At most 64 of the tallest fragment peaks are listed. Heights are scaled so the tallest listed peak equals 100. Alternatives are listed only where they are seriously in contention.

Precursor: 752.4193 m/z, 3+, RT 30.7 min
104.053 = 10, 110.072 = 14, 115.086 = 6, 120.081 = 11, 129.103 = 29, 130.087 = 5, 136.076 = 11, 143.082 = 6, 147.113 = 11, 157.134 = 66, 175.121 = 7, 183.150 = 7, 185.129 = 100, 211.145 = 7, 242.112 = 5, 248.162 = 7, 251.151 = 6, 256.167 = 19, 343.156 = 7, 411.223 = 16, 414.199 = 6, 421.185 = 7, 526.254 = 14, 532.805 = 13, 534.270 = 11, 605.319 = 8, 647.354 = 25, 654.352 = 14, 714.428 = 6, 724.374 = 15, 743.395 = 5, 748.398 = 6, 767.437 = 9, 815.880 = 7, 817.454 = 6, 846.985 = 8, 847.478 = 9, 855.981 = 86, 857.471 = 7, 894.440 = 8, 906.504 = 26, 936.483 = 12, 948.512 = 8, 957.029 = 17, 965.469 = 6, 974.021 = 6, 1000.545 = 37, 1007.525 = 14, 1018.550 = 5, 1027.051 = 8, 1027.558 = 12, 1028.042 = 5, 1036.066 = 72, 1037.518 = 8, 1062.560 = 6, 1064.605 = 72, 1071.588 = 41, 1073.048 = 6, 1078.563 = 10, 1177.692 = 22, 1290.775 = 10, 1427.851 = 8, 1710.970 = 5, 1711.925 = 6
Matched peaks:
mz,ion
110.07,immonium H
115.09,AA-CO internal
129.10,y(1)-H2O
130.09,y(1)-NH3
136.08,immonium Y
143.08,AA internal
147.11,y(1)
157.13,a(2)
183.15,LP-CO internal
185.13,b(2)
211.15,LP internal
248.16,y(2)
251.15,HL internal
256.17,b(3)
411.22,y(3)
421.19,PGEH internal
526.25,y(4)
532.81,y(9) 2+
534.27,PGEHL internal
647.35,PGEHLL internal
654.35,y(5)
714.43,y(12) 2+
767.44,y(6)
846.99,y(15)-H2O 2+
847.48,y(15)-NH3 2+
855.98,y(15) 2+
906.50,y(16) 2+
948.51,y(17)-NH3 2+
957.03,y(17) 2+
965.47,b(10)
1000.55,y(18) 2+
1027.05,y(19)-H2O 2+
1027.56,y(19)-NH3 2+
1036.07,y(19) 2+
1064.61,y(9)
1071.59,y(20) 2+
1078.56,b(11)
1177.69,y(10)
1290.78,y(11)
1427.85,y(12)
1710.97,y(15)
Interpretation: IAASTTPGEHLLPSIIKDYTK
Estimated confidence: 99%
Alternative assignments: none
Molecular formula: C102H167N25O32
Precursor mass error: +6.7 ppm
Bond coverage: 16 of 20
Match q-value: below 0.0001
Source protein: Transcriptional regulator, LysR Family Member (MMP1712, Q6LWJ7)
Species: Methanococcus maripaludis
Measured neutral mass: 2254.236 Da

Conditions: The study covers Nitratidesulfovibrio vulgaris str. Hildenborough and Methanococcus maripaludis S2. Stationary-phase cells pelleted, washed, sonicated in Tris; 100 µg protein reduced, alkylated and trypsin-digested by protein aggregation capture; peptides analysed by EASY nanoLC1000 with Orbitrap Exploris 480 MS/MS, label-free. Conditions of this sample: material: whole cells; medium: CCMA medium, anaerobic, 37 °C; time: stationary phase. The digesting enzyme was trypsin. Setup: Orbitrap Exploris 480, HCD.